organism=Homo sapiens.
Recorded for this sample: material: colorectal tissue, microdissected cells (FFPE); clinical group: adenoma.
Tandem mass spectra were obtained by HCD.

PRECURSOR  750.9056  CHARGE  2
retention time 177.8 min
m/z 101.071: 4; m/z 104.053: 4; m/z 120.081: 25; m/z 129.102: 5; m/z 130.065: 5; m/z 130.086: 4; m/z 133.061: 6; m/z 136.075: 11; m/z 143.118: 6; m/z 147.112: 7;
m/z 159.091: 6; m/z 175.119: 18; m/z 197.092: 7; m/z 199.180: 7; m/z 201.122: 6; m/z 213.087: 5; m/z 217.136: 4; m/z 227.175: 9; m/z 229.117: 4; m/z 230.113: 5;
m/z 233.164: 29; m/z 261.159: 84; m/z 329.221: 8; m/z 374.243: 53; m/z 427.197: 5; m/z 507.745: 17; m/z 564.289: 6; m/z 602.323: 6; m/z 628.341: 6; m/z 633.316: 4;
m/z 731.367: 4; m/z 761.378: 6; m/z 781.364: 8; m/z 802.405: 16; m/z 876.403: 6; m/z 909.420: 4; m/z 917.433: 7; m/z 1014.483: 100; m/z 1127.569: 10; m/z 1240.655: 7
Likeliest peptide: FLILPDAEAQLDR (50%); or FLLLPDAEAQLDR (50%)
Peak assignments for the leading candidate:
y1: 175.119
y5: 602.323
y6: 731.367
y7: 802.405
y8: 917.433
y9: 1014.483
y9++: 507.745
y10: 1127.569
y10++: 564.289
y11: 1240.655
b2: 261.159
b3: 374.243
a2: 233.164
int(LI-CO): 199.180
int(LD-CO): 201.122
int(PD): 213.087
int(LI): 227.175
int(LD): 229.117
imm(Q): 101.071
imm(F): 120.081